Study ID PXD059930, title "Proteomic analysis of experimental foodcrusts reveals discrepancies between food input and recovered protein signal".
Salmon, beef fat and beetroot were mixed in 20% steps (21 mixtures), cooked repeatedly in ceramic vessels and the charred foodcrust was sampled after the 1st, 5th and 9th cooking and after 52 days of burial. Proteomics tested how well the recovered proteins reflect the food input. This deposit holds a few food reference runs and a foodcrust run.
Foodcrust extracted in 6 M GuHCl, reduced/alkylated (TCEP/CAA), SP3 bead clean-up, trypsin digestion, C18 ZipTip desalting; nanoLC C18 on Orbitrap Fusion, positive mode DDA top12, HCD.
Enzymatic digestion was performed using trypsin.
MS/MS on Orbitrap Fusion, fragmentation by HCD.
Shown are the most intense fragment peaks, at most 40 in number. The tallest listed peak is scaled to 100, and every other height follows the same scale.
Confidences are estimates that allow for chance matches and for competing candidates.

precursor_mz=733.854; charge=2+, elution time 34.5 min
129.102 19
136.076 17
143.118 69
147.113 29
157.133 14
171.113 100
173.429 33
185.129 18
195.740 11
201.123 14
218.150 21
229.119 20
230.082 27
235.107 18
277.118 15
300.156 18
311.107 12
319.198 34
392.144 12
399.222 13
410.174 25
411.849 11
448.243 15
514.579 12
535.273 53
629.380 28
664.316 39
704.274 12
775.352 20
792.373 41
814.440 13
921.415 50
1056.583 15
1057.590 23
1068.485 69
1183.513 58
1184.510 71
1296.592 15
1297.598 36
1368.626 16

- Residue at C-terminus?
  Lysine (K).

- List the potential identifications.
  1) VALDFEQESETAK - 0.99

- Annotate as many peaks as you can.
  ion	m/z
b2	171.113
y10 M+1	1184.510
y9	1068.485
a2	143.118
y10	1183.513
y5	535.273
y8	921.415
y7	792.373
y6	664.316
y3	319.198
y1	147.113
y2	218.150
y7-NH3	775.352
internal LD	229.119
y1-H2O	129.102
internal ALD	300.156
internal AL	185.129
y11	1296.592
y4	448.243
internal FE	277.118
internal AL-CO	157.133
y2-NH3	201.123
b4	399.222
internal DFE	392.144

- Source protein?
  Actin (I3PFK0, Beta vulgaris), residues 221 to 233 (other genes whose proteins hold it: 1).

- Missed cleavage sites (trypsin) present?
  None present.